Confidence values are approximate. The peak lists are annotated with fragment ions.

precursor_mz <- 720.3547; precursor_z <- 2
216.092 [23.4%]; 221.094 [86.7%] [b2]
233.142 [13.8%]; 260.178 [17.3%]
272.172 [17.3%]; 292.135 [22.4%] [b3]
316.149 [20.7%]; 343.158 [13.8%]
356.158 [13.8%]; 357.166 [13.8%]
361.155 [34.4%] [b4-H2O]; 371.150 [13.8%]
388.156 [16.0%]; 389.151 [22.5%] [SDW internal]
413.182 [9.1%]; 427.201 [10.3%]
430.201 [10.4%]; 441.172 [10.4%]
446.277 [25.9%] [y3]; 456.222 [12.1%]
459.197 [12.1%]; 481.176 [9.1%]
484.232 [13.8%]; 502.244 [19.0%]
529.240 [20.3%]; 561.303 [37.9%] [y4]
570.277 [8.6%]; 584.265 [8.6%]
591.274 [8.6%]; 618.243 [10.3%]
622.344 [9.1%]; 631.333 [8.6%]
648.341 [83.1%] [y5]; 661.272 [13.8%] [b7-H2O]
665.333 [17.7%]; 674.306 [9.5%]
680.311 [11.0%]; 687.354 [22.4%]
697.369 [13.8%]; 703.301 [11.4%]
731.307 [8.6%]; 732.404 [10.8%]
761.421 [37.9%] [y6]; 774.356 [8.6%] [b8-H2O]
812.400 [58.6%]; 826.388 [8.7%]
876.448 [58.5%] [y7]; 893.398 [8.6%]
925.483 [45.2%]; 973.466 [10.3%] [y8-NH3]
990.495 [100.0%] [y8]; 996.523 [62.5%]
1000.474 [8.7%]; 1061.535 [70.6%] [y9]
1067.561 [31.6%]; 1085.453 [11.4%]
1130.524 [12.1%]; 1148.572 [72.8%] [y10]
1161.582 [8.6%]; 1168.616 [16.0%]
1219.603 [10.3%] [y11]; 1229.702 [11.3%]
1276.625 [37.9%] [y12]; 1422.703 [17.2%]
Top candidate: YGASANDISDWLK
Reliability: probable
Competing matches: none in contention
Mods: none
Formula: C64H94N16O22
Bond coverage: 10 of 12
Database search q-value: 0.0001
Order taken from the database: W11-K13
Likely co-fragmented peptide: ASNTAALFFDEVR (2+), giving y5 665.333, y6 812.400, y7 925.483, y8 996.523, y9 1067.561

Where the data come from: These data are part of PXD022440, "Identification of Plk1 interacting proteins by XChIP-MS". Origin (species): Xenopus laevis. Sample conditions: material: chromatin immunoprecipitate from sperm nuclei replicated in egg extract; extract: formaldehyde cross-linked chromatin immunoprecipitation, in-gel tryptic digest. Digestion was done with trypsin. Instrument: TripleTOF 4600.